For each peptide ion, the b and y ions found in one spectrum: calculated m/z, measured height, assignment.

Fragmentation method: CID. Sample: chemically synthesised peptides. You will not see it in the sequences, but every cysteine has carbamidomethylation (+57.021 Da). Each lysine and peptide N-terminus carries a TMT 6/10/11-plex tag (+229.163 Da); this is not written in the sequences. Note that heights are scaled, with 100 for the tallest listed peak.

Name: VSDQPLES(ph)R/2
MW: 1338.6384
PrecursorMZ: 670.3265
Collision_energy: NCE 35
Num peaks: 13
329.24 5 b1
342.12 3 y2
416.27 2 b2
471.16 1 y3
531.30 100 b3
584.24 5 y4
659.36 13 b4
681.30 6 y5
809.36 5 y6
869.49 6 b6
924.38 2 y7
998.54 10 b7
1011.41 3 y8

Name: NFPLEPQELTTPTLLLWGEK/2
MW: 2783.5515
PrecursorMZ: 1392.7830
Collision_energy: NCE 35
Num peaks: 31
491.28 25 b2
505.32 4 y2
562.34 20 y3
588.33 7 b3
693.91 2 y10++
701.42 22 b4
748.42 24 y4
800.98 2 y12++
830.46 100 b5
861.50 20 y5
927.51 3 b6
974.59 17 y6
978.06 3 y15++
1055.57 7 b7
1087.67 7 y7
1147.65 2 y18++
1184.61 22 b8
1188.72 2 y8
1221.18 5 y19++
1285.77 88 y9
1297.70 22 b9
1398.75 2 b10
1487.87 26 y11
1499.79 24 b11
1600.95 20 y12
1697.89 1 b13
1729.99 8 y13
1810.98 4 b14
1858.05 2 y14
1924.06 6 b15
1955.11 82 y15

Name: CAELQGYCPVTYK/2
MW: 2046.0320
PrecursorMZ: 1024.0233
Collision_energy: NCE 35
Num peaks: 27
376.28 39 y1
390.20 20 b1
461.24 17 b2
539.34 32 y2
580.30 3 y7++
590.28 74 b3
608.82 2 y8++
640.39 51 y3
703.36 48 b4
739.46 8 y4
829.43 1 y12++
831.42 92 b5
836.51 100 y5
888.44 43 b6
996.54 87 y6
1051.51 79 b7
1159.60 20 y7
1211.54 62 b8
1216.62 97 y8
1308.59 2 b9
1344.68 33 y9
1407.66 33 b10
1457.77 34 y10
1508.71 13 b11
1586.81 8 y11
1657.85 10 y12
1671.77 12 b12

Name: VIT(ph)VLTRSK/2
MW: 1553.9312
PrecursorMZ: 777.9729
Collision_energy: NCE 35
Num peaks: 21
329.24 12 b1
360.73 1 y4++
376.28 18 y1
417.27 1 y5++
442.32 14 b2
463.31 10 y2
466.81 3 y6++
557.32 5 y7++
590.34 10 b8++
613.86 3 y8++
619.41 15 y3
623.34 4 b3
720.46 100 y4
722.41 21 b4
833.54 24 y5
835.49 8 b5
932.61 48 y6
1092.64 6 b7
1113.62 4 y7
1179.67 4 b8
1226.71 3 y8

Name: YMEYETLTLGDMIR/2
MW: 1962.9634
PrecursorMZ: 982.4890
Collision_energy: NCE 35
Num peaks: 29
288.20 2 y2
393.23 53 b1
403.22 2 y7++
419.24 91 y3
524.27 43 b2
534.27 5 y4
574.80 2 y10++
591.29 22 y5
653.32 100 b3
656.33 2 y11++
704.38 25 y6
720.86 1 y12++
805.42 42 y7
816.38 45 b4
918.51 51 y8
945.42 92 b5
1019.56 76 y9
1046.47 51 b6
1148.60 39 y10
1159.55 43 b7
1260.60 30 b8
1311.66 83 y11
1373.69 6 b9
1430.71 6 b10
1440.70 36 y12
1545.73 57 b11
1571.74 46 y13
1676.77 7 b12
1789.86 16 b13

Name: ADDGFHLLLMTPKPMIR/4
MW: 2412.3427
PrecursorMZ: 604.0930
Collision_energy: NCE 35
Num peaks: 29
324.21 2 y6+++
416.23 12 b2
437.28 81 y5++
476.96 1 y10+++
485.81 28 y6++
493.25 32 b7++
516.30 3 y4
531.26 22 b3
536.33 18 y7++
549.79 29 b8++
560.34 16 y12+++
588.28 7 b4
606.33 2 b9++
628.37 18 y14+++
633.36 2 b13+++
658.39 64 y9++
666.71 23 y15+++
671.85 3 b10++
709.39 1 b15+++
714.94 100 y10++
722.38 2 b11++
735.35 34 b5
747.08 2 b16+++
771.48 59 y11++
840.01 2 y12++
872.41 3 b6
873.55 2 y5
970.61 4 y6
1071.65 1 y7

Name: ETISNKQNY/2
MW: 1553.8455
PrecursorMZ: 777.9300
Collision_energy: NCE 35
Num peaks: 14
359.21 13 b1
460.26 15 b2
566.34 17 b6++
573.34 12 b3
598.83 1 y8++
630.37 33 b7++
660.38 7 b4
687.39 100 b8++
781.44 1 y4
895.48 10 y5
982.52 30 y6
1095.60 11 y7
1131.68 3 b6
1196.65 21 y8